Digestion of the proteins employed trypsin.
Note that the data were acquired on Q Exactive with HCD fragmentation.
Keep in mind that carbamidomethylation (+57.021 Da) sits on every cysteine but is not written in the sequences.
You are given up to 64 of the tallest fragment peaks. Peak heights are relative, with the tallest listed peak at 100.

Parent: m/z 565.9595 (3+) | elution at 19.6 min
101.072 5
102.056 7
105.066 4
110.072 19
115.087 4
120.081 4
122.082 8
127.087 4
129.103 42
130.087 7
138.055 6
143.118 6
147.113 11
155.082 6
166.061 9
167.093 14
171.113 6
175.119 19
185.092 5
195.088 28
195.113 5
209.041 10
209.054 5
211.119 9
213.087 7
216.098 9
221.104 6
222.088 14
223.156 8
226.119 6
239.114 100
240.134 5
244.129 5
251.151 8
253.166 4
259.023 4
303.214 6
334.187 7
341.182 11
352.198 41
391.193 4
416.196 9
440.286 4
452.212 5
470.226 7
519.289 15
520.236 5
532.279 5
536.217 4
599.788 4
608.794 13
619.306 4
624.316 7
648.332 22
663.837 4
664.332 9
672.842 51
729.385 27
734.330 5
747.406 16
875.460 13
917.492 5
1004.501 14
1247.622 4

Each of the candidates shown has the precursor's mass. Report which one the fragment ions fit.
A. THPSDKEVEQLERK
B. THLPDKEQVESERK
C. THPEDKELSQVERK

B (THLPDKEQVESERK).

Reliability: firm
Fragment ions:
101.072	imm(Q)
102.056	imm(E)
110.072	imm(H)
129.103	y1-H2O
130.087	y1-NH3
147.113	y1
185.092	internal PD-CO
211.119	a2
213.087	internal PD
221.104	b2-H2O
223.156	internal HL-CO
239.114	b2
244.129	internal DK
251.151	internal HL
303.214	y2
334.187	b3-H2O
341.182	internal PDK
352.198	b3
470.226	internal PDKE
519.289	y4
532.279	y13(3+)
624.316	y10(2+)
648.332	y5
663.837	y11-H2O(2+)
664.332	y11-NH3(2+)
672.842	y11(2+)
729.385	y12(2+)
747.406	y6
875.460	y7
1004.501	y8
1247.622	y10